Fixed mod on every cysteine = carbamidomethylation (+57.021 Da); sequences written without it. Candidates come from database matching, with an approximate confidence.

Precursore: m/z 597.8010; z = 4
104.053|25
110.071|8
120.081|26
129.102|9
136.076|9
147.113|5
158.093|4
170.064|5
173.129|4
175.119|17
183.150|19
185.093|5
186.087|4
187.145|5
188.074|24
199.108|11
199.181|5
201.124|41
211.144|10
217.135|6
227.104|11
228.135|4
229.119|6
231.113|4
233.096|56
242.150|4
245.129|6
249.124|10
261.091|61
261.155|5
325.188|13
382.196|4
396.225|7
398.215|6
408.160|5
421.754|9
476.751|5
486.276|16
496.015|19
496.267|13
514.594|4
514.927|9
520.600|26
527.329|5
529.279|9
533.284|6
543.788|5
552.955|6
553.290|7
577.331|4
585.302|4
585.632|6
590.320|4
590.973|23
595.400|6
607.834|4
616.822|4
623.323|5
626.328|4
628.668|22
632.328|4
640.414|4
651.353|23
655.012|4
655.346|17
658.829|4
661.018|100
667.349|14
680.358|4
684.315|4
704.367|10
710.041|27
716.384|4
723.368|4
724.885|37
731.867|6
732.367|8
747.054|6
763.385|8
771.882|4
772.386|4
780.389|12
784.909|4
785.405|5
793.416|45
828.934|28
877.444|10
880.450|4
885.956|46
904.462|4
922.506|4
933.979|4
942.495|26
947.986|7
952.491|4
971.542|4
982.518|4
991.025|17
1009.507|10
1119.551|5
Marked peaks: imm(M) at 104.053, imm(H) at 110.071, imm(F) at 120.081, y1-17 at 158.093, y1 at 175.119, int(PL-28) at 183.150, int(NA) at 186.087, int(EV-28) at 201.124, int(PL) at 211.144, int(FP-28) at 217.135, int(LN) at 228.135, int(EV) at 229.119, a2 at 233.096, int(FP) at 245.129, b2 at 261.091, int(PLN) at 325.188, int(PLNA) at 396.225, b3 at 408.160, y7^2 at 421.754, y8^2 at 486.276, y17^4 at 496.015, y17^4 isotope at 496.267, y13^3 at 529.279, int(PLNAH) at 533.284, y9^2 at 543.788, y14^3 at 552.955, y14^3 isotope at 553.290, y15^3 at 590.973, y10^2 at 607.834, y16^3 at 628.668, y11^2 at 651.353, y17^3 at 661.018, int(PLNAHF) at 680.358, y18^3 at 710.041, y12^2 at 724.885, y13-17^2 at 784.909, y13-17^2 isotope at 785.405, y13^2 at 793.416, y14^2 at 828.934, y15-17^2 at 877.444, y15^2 at 885.956, y16-17^2 at 933.979, y16^2 at 942.495, y8 at 971.542, y17-17^2 at 982.518, y17^2 at 991.025
Top candidate: MEFPLNAHFSKDEVQNAVRR [0.99]
Molecular formula: C104H162N32O31S; Intensity explained: 70%; Bonds covered: 13 of 19; Protein: Collagen alpha-3(VI) chain (Col6a3, E9PWQ3); Residues: 1279-1298; Organism: Mus musculus; Order not fixed by the main ion series: M1-E2, V14-R19

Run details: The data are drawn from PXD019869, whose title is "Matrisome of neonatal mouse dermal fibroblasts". Sample species: Mus musculus. Sample details: material: extracellular matrix deposited by neonatal dermal fibroblasts; genotype: wild type; extract: decellularized matrix, urea solubilized, deglycosylated, Lys-C/trypsin digest. Digestion: trypsin. Measured on LTQ Orbitrap Velos.